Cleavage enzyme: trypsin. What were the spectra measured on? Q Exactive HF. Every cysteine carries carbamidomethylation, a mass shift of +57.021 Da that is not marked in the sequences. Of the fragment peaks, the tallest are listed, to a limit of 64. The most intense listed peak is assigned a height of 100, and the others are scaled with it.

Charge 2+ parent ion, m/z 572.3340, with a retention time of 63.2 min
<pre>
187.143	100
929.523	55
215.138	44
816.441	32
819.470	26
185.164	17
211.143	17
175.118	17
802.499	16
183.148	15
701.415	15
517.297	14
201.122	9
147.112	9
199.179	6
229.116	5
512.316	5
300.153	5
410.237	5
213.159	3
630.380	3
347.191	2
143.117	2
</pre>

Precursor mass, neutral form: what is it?
1142.653 Da, where the mass equals 2 times (m/z − 1.00728).

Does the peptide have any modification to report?
Negative.

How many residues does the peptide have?
The peptide is 11 residues long.

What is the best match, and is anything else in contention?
{"TLLDALGLAEK": "high"}

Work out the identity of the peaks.
y1 147.112; a2 187.143; int. LD-28 201.122; b2 215.138; int. LD 229.116; int. LDA 300.153; y3 347.191; y5 517.297; y6 630.380; y7 701.415; y8 816.441; y9 929.523

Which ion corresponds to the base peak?
Identity of m/z 187.143: a2 - the first 2 residues (TL), charge 1+, minus CO.